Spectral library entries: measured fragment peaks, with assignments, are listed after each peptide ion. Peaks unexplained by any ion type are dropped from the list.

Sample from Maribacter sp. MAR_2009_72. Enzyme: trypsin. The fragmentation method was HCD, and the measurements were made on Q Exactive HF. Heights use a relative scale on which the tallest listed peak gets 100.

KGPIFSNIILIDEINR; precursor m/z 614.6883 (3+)
175.119 24 y1
183.149 5 PI-28 internal
199.181 27 II-28 internal
200.140 6 NI-28 internal
201.124 10 ID-28 internal
211.143 4 PI internal
227.176 10 II internal
228.134 10 NI internal
229.119 6 ID internal
272.134 5 y2-17
272.169 5 b5^2
289.161 5 y2
342.202 4 LID internal
358.160 6 IDE internal
396.262 4 b4
402.245 15 y3
471.241 4 LIDE internal
531.289 47 y4
543.329 5 b5
629.289 5 y5-17
646.314 77 y5
726.387 5 b7-18
727.381 9 b7-17
742.371 4 y6-17
744.402 51 b7
759.398 71 y6
840.464 4 b8-17
857.487 97 b8
872.482 100 y7
942.578 4 a9
953.543 4 b9-17
970.571 45 b9
985.569 15 y8
1083.660 18 b10
Reliability: 99%

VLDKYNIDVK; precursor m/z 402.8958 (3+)
84.081 37 imm K-17
86.097 100 imm L/I
129.102 82 y1-18
130.087 19 y1-17
136.075 7 imm Y
147.113 47 y1
185.164 42 a2
213.160 7 b2
228.171 11 y2-18
244.129 11 DK internal
246.181 76 y2
278.113 6 YN internal
343.162 8 NID internal
361.203 5 y3
407.191 4 DKY internal
440.249 9 y7^2
488.757 5 y8-18^2
497.764 13 y8^2
506.226 9 YNID internal
520.277 6 LDKY internal
521.236 6 DKYN internal
554.303 10 y9^2
588.335 13 y5
733.382 5 b6
751.396 34 y6
879.497 8 y7
Reliability: 99%

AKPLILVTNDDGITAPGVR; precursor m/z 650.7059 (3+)
158.092 4 y1-17
175.119 17 y1
200.139 7 b2
214.635 13 y4^2
324.228 11 PLI internal
411.238 10 y4-17
428.262 40 y4
437.313 8 PLIL internal
446.153 5 TNDD internal
499.299 22 y5
506.333 4 b5-17
523.360 3 b5
536.381 7 PLILV internal
600.347 100 y6
636.443 4 b6
705.366 5 y14-18^2
713.437 5 y7
735.519 7 b7
770.451 16 y8
885.479 9 y9
1000.505 3 y10
1114.550 3 y11
1215.594 3 y12
1237.672 13 b12
Reliability: 99%

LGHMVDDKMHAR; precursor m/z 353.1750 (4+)
104.053 30 imm M
110.072 58 imm H
167.093 33 GH-28 internal
175.119 34 y1
192.111 17 y3^2
195.088 100 GH internal
203.122 31 MV-28 internal
231.116 5 MV internal
244.129 5 DK internal
246.156 33 y2
253.130 7 y6^3
257.632 14 y4^2
269.107 10 HM internal
308.172 24 b3
313.164 6 y5-17^2
321.679 30 y5^2
326.129 32 GHM internal
370.187 5 y6-18^2
379.192 44 y6^2
383.215 73 y3
397.202 7 KMH internal
413.862 10 y10^3
425.194 7 GHMV internal
432.868 28 y11^3
436.706 29 y7^2
483.203 7 HMVD internal
486.243 26 y8^2
514.255 72 y4
543.251 5 y9-17^2
551.761 30 y9^2
642.351 13 y5
757.383 8 y6
872.404 22 y7
971.481 5 y8
Reliability: 99%

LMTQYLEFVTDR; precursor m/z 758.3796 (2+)
120.080 8 imm F
136.076 31 imm Y
175.119 42 y1
201.123 4 VT internal
205.100 3 MT-28 internal
212.103 11 TQ-18 internal
215.084 3 MT-18 internal
215.139 9 LE-28 internal
217.137 73 a2
230.113 46 TQ internal
233.095 8 MT internal
243.135 7 LE internal
245.132 39 b2
249.160 4 YL-28 internal
264.135 3 QY-28 internal
277.154 7 YL internal
290.146 5 y2
292.129 3 QY internal
328.169 7 b3-18
343.141 6 MTQ-18 internal
346.178 9 b3
361.153 4 MTQ internal
375.167 4 TQY-18 internal
391.194 24 y3
393.174 13 TQY internal
405.213 3 QYL internal
456.226 6 b4-18
490.263 20 y4
506.264 4 TQYL internal
576.787 7 y9-18^2
619.296 5 b5-18
627.313 4 y10-18^2
637.329 50 y5
692.833 3 y11-18^2
693.331 3 y11-18^2 isotope
748.364 7 y6-18
766.372 62 y6
879.457 81 y7
1024.506 3 y8-18
1042.520 100 y8
1153.559 13 y9-17
1170.578 27 y9
1271.627 51 y10
Reliability: 99%

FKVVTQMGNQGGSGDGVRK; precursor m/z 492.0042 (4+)
147.113 97 y1
230.154 32 y4^2
243.107 21 QGG internal
276.170 62 b2
288.182 17 b5^2
303.214 16 y2
357.224 20 b3-18
359.694 34 y7^2
361.153 17 TQM internal
375.238 49 b3
388.204 36 y8^2
416.714 87 y9^2
459.304 100 y4
471.739 39 y10-18^2
472.233 68 y10-17^2
480.747 30 y10^2
503.256 18 b9^2
529.256 18 y11-17^2
537.766 36 y11^2
557.764 42 y12-17^2
566.274 79 y12^2
567.293 26 b10^2
574.333 29 y5
575.346 22 b5
623.283 25 y13-17^2
631.357 56 y6
631.799 72 y13^2
685.402 17 b6-18
703.413 51 b6
718.382 37 y7
757.406 23 y8-18
775.406 38 y8
832.419 99 y9
960.484 21 y10
Reliability: 99%